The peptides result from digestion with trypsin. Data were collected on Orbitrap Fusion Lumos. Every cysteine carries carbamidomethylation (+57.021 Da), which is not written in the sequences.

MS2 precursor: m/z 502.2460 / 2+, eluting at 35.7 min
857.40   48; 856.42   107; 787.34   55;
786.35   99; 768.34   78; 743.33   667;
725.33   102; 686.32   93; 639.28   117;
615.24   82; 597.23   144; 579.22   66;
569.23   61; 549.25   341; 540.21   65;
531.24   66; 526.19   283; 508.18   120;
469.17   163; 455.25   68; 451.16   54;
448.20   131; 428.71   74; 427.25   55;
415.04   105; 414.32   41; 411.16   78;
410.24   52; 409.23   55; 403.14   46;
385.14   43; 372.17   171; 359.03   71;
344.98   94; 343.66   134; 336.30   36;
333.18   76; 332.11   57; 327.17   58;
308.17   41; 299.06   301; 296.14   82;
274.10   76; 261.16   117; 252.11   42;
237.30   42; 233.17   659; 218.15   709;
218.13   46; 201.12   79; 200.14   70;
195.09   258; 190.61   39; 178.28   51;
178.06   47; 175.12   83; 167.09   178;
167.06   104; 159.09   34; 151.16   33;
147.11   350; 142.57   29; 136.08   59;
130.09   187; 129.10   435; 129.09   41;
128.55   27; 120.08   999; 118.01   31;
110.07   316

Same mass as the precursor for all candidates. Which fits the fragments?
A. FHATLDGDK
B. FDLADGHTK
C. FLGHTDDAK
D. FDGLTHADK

Candidate C, FLGHTDDAK. Ion types: b and y; matched: 3 for A, 3 for B, 14 for C and 4 for D.

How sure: very strong
Interpreted peaks: 110.07 (immonium H), 120.08 (immonium F), 129.10 (y1-18), 130.09 (y1-17), 147.11 (y1), 167.09 (internal-GH-28), 195.09 (internal-GH), 200.14 (y2-18), 201.12 (y2-17), 218.15 (y2), 233.17 (a2), 261.16 (b2), 296.14 (internal-GHT), 308.17 (internal-LGH), 332.11 (internal-TDD), 333.18 (y3), 343.66 (y6^2), 372.17 (y7^2), 411.16 (internal-GHTD), 427.25 (a4), 428.71 (y8^2), 448.20 (y4), 455.25 (b4), 469.17 (internal-HTDD), 531.24 (y5-18), 549.25 (y5), 686.32 (y6), 725.33 (y7-18), 743.33 (y7), 768.34 (b7-18), 786.35 (b7), 856.42 (y8)